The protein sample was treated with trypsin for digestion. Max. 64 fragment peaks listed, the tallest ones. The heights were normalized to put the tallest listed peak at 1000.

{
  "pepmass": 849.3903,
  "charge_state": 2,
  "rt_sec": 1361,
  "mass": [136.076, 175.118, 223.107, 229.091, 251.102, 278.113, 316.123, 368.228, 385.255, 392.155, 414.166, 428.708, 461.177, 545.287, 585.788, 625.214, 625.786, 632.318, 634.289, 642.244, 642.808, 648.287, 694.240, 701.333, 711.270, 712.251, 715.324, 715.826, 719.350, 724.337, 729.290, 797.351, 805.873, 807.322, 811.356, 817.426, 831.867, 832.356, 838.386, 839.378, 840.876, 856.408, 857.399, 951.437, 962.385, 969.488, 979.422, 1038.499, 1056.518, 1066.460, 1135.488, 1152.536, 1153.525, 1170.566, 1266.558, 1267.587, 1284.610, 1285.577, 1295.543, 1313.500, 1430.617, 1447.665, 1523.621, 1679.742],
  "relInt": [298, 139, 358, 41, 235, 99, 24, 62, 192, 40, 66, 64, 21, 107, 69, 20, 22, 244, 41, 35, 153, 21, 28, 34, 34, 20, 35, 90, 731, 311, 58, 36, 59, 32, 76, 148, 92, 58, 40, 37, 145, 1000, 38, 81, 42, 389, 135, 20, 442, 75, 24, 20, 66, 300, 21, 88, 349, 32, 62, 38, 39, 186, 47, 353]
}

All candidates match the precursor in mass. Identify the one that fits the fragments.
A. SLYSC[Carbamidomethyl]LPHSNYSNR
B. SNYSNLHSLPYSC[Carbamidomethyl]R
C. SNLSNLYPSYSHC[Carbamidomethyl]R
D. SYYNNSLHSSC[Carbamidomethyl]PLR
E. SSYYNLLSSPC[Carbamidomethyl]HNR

D

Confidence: very strong, 99%
Peak identities: 136.08 -> immonium Y; 175.12 -> y1; 223.11 -> a2; 229.09 -> NN internal; 251.10 -> b2; 278.11 -> YN internal; 316.12 -> NNS internal; 368.23 -> y3-NH3; 385.26 -> y3; 392.16 -> YNN internal; 414.17 -> b3; 428.71 -> y7^2+; 545.29 -> y4; 585.79 -> y10^2+; 632.32 -> y5; 634.29 -> y11-NH3^2+; 642.24 -> b5; 642.81 -> y11^2+; 701.33 -> y6-H2O; 711.27 -> b6-H2O; 712.25 -> b6-NH3; 715.83 -> y12-NH3^2+; 719.35 -> y6; 724.34 -> y12^2+; 729.29 -> b6; 797.35 -> y13-NH3^2+; 805.87 -> y13^2+; 839.38 -> y7-NH3; 840.88 -> prec-NH3^2+; 856.41 -> y7; 951.44 -> a8; 969.49 -> y8; 979.42 -> b8; 1056.52 -> y9; 1066.46 -> b9; 1135.49 -> b10-H2O; 1170.57 -> y10; 1267.59 -> y11-NH3; 1284.61 -> y11; 1447.67 -> y12